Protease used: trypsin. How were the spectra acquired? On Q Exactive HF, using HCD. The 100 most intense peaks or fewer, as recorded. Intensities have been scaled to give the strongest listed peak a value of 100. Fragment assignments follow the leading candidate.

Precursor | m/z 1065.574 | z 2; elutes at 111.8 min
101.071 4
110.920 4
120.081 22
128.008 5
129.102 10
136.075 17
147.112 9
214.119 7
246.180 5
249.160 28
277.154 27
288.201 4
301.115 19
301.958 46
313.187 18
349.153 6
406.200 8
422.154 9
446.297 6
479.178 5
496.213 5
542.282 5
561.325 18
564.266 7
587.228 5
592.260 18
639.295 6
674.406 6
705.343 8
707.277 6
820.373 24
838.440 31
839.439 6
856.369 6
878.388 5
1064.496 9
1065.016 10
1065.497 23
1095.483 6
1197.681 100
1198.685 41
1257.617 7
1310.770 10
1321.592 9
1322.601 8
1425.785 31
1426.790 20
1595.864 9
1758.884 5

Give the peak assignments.
- 101.071: imm Q
- 129.102: y1-H2O
- 136.075: imm Y
- 147.112: y1
- 246.180: y2
- 249.160: a2
- 277.154: b2
- 313.187: internal QAL
- 406.200: b3
- 422.154: internal YEE
- 446.297: y4
- 479.178: internal YEEG
- 561.325: y5
- 564.266: a5
- 592.260: b5
- 674.406: y6
- 705.343: b6
- 820.373: b7
- 1197.681: y11
- 1198.685: y11 13C
- 1310.770: y12
- 1425.785: y13
- 1426.790: y13 13C

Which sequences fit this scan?
IYEEGIDLPNQALIDSIVK
Chance of being right: 99%

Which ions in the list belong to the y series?
y1, y2, y4, y5, y6, y11, y12 and y13.